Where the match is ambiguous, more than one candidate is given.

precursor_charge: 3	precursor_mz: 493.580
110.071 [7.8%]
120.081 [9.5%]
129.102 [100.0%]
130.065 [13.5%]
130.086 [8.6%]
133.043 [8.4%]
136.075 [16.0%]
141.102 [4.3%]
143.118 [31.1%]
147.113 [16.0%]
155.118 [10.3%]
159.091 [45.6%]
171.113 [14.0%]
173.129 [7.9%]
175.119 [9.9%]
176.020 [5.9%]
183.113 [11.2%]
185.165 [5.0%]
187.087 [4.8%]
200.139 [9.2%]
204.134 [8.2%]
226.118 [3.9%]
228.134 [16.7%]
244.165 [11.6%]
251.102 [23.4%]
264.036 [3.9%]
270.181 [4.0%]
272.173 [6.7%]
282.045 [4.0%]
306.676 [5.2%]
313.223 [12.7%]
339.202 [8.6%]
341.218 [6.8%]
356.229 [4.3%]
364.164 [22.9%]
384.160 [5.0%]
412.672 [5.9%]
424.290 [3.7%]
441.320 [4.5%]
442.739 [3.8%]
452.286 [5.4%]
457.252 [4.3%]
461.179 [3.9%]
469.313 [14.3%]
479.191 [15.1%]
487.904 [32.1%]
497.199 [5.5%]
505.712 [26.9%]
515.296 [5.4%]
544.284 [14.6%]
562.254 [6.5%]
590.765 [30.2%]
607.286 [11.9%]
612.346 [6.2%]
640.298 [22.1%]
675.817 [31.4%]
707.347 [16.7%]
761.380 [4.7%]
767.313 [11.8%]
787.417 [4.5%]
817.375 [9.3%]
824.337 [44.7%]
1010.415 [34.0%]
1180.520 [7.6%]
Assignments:
* 147.113 = y1
* 204.134 = y2
* 364.164 = y3
* 479.191 = y4
* 607.286 = y5
* 767.313 = y6
* 384.160 = y6^2+
* 824.337 = y7
* 412.672 = y7^2+
* 1010.415 = y8
* 505.712 = y8^2+
* 562.254 = y9^2+
* 1180.520 = y10
* 590.765 = y10^2+
* 640.298 = y11^2+
* 675.817 = y12^2+
* 200.139 = b2
* 356.229 = b4
* 469.313 = b5
* 129.102 = y1-18
* 130.086 = y1-17
* 461.179 = y4-18
* 497.199 = y8-17^2+
* 183.113 = b2-17
* 141.102 = b3-18^2+
* 339.202 = b4-17
* 452.286 = b5-17
* 441.320 = a5
* 487.904 = precursor-17^3+
* 143.118 = internal AV-28
* 171.113 = internal AV
* 228.134 = internal AVG
* 270.181 = internal VGI
* 341.218 = internal AVGI
* 133.043 = Imm-C(cam)
* 159.091 = Imm-W
Candidate peptides:
1. KAVGIWGC[Carbamidomethyl]KDC[Carbamidomethyl]GK	0.99
Mods: carbamidomethylation on C8 and carbamidomethylation on C11; Chemical formula: C63H103N19O18S2; Bond coverage: 12 of 12; Taxon: Arabidopsis thaliana; Neutral mass: 1477.718 Da

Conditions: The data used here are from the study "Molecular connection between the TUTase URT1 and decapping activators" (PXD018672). In terms of species, the sample is from Arabidopsis thaliana.